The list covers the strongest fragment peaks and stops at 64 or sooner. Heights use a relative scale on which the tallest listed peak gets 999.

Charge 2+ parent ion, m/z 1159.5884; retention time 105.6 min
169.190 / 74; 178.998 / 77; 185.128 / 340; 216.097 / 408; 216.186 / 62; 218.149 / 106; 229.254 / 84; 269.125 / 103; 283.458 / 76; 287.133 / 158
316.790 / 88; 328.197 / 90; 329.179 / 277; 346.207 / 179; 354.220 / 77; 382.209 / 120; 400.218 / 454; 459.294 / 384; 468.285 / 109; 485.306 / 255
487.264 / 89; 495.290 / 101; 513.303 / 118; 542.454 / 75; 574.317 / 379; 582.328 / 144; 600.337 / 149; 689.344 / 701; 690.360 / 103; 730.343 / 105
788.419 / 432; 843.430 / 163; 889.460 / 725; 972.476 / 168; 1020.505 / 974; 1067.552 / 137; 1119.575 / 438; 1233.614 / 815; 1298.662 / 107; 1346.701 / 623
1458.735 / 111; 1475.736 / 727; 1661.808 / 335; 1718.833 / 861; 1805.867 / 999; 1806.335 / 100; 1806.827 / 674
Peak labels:
* 218.149 = y2 +AK
* 346.207 = y3 +Q
* 459.294 = y4 +L
* 574.317 = y5 +D
* 689.344 = y6 +D
* 788.419 = y7 +V
* 889.460 = y8 +T
* 1020.505 = y9 +M
* 1119.575 = y10 +V
* 1233.614 = y11 +N
* 1346.701 = y12 +L
* 1475.736 = y13 +E
* 1661.808 = y14 +W
* 1718.833 = y15 +G
* 1805.867 = y16 +S
* 185.128 = b2 +LA
* 400.218 = b4 +SQ
* 513.303 = b5 +L
* 600.337 = b6 +S
* 843.430 = b8 +GW
* 972.476 = b9 +E
* 1298.662 = b12 +LNV
* 328.197 = y3-H2O
* 329.179 = y3-NH3
* 382.209 = b4-H2O
* 495.290 = b5-H2O
* 582.328 = b6-H2O
* 1067.552 = b10-H2O
* 485.306 = a5
* 216.097 = int(SQ)
* 269.125 = int(ASQ-H2O)
* 287.133 = int(ASQ)
Candidate: LASQLSGWELNVMTVDDLQAK - near certain
Modified residues: none | Formula: C101H164N26O34S | Theoretical neutral mass: 2317.1624 Da | Explained intensity: 86% | Bonds covered: 17 of 20 | Protein: Transcription termination/antitermination protein NusA (nusA, P0AFF8) | Protein positions: 327-347 | Taxon: Escherichia coli | Observed mass: 2317.162 Da

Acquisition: Taxonomy: Escherichia coli. Conditions of this sample: strain: K-12; material: cell pellet; medium: M9 minimal medium with glucose. The protease here was trypsin. Data were collected with HCD fragmentation on Q Exactive Plus.